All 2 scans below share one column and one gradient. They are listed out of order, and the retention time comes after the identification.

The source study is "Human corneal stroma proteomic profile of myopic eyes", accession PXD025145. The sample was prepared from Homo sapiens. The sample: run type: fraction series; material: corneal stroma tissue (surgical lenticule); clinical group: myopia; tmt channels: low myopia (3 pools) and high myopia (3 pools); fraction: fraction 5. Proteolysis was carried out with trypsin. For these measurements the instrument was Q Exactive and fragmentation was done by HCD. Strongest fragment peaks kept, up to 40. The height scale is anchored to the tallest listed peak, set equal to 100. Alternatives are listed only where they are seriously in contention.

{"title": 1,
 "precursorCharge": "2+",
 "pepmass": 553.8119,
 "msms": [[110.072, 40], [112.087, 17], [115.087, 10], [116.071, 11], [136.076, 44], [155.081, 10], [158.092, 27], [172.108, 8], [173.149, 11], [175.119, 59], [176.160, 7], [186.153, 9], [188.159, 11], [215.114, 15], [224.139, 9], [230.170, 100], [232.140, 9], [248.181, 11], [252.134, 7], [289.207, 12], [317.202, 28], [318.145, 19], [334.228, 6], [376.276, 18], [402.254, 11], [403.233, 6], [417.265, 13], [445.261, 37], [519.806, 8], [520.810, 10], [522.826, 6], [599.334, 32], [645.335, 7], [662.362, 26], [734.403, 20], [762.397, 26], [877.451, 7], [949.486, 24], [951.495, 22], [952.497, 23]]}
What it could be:
1. [TMT6plex]-SQPGYIGR | 99%
Marked peaks:
- imm R-NH3, 112.09
- imm Y, 136.08
- internal PG, 155.08
- y1-NH3, 158.09
- y1, 175.12
- y2-NH3, 215.11
- cleaved tag, 230.17
- y2, 232.14
- a1, 289.21
- b1, 317.20
- internal PGY, 318.15
- a2, 417.27
- b2, 445.26
- b4, 599.33
- y6-NH3, 645.34
- y6, 662.36
- a5, 734.40
- b5, 762.40
tR = 17.2 min

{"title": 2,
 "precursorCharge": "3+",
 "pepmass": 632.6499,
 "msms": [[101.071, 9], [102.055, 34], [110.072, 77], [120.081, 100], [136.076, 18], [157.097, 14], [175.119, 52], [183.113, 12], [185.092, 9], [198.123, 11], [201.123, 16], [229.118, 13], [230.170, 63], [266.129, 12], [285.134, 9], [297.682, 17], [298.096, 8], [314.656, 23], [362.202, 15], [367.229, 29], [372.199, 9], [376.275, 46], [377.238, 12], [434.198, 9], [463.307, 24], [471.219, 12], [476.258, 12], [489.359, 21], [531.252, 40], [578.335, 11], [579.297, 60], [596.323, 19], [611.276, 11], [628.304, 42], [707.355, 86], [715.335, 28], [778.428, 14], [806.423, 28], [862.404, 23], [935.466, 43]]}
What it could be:
1. [TMT6plex]-FSDQVEVFSPPGSDR | 99%
Marked peaks:
- imm Q, 101.07
- imm E, 102.06
- imm F, 120.08
- internal SP-CO, 157.10
- y1, 175.12
- internal SP, 185.09
- internal VE-CO, 201.12
- internal VE, 229.12
- cleaved tag, 230.17
- y5^2, 266.13
- y6^2, 314.66
- b1, 377.24
- y4, 434.20
- y5, 531.25
- b3, 579.30
- y6-NH3, 611.28
- y6, 628.30
- b4, 707.36
- y7, 715.34
- a5, 778.43
- b5, 806.42
- y8, 862.40
- b6, 935.47
tR = 63.1 min